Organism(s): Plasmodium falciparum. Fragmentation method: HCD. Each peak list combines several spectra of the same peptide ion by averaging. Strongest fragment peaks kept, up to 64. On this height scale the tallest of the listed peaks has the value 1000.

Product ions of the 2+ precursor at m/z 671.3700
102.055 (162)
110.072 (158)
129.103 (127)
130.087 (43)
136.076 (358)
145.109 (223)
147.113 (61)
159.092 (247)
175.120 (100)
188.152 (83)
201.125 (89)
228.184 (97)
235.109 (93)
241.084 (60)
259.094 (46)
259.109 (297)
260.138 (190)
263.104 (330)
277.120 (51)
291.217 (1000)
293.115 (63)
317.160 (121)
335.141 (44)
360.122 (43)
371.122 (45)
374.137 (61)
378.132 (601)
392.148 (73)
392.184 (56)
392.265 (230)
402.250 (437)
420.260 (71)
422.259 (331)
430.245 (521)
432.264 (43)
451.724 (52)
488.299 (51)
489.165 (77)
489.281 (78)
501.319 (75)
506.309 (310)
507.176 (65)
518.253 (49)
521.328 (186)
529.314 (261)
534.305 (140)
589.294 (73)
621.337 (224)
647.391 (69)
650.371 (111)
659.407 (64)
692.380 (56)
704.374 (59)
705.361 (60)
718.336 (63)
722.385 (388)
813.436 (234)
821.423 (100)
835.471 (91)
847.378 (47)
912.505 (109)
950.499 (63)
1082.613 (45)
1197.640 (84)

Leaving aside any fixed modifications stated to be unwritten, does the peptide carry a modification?
Yes, it has an iTRAQ 4-plex tag on the N-terminus and an iTRAQ 4-plex tag on K9.

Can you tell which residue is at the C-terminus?
It is lysine (K).

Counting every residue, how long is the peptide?
9 residues.

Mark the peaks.
* 291.217 = y1 +K[iTRAQ4plex]
* 422.259 = y2 +M
* 521.328 = y3 +V
* 650.371 = y4 +E
* 813.436 = y5 +Y
* 912.505 = y6 +V
* 1082.613 = y8 +GL
* 260.138 = b1 +[iTRAQ4plex]-D
* 317.160 = b2 +G
* 430.245 = b3 +L
* 529.314 = b4 +V
* 692.380 = b5 +Y
* 821.423 = b6 +E
* 402.250 = a3
* 501.319 = a4
* 293.115 = internal YE
* 392.184 = internal VYE
* 102.055 = immonium E
* 136.076 = immonium Y
* 145.109 = cleaved tag

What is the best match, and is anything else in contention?
[iTRAQ4plex]-DGLVYEVMK[iTRAQ4plex] (99%)

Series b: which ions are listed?
b1, b2, b3, b4, b5 and b6.

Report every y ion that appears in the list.
y1, y2, y3, y4, y5, y6 and y8.

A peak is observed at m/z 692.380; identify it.
You are looking at b5 at m/z 692.380, which corresponds to the first 5 residues (DGLVY), charge 1+.